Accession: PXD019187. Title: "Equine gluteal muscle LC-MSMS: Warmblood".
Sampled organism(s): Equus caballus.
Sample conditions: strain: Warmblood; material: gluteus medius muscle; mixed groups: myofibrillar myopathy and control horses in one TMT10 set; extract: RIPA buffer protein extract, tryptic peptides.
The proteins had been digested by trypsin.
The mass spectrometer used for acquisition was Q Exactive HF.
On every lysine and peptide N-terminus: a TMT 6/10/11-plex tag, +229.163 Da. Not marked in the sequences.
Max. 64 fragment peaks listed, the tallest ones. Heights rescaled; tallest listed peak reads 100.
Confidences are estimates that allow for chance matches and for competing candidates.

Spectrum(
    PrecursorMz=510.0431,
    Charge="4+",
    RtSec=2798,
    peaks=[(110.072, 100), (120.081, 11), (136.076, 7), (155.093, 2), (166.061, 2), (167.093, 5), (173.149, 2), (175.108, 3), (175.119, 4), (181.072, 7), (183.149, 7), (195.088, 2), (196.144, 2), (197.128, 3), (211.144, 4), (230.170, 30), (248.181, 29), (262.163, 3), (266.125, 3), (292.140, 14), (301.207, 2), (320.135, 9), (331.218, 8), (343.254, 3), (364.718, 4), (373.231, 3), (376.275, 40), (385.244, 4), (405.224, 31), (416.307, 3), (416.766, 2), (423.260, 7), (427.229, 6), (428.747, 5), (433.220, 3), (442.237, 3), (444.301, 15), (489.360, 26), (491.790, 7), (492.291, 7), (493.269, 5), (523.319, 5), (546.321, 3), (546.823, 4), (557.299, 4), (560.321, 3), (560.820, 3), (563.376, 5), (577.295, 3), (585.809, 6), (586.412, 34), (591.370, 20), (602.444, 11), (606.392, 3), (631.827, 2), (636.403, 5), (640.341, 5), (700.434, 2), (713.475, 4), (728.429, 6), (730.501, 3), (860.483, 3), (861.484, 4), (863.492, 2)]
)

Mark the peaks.
mz,ion
376.28,y1
489.36,y2
602.44,y3
730.50,y4
331.22,b1
444.30,b2
591.37,b3
728.43,b4
364.72,b4++
428.75,b5++
493.27,b6++
557.30,b7++
585.81,b8++
713.48,y4-NH3
577.30,b8-NH3++
416.31,a2
563.38,a3
700.43,a4
167.09,int(GH-CO)
195.09,int(GH)
266.13,int(HQ)
492.29,int(HQLL)
110.07,imm. H
120.08,imm. F
230.17,intact tag

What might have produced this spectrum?
TIFHQEQGHQLLK
How sure: very high, 99%

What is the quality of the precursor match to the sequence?
That is an error of -6.9 ppm, since the calculated m/z is 510.0466.

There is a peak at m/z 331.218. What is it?
The peak at m/z 331.218 is b1: the first residue (T), charge 1+.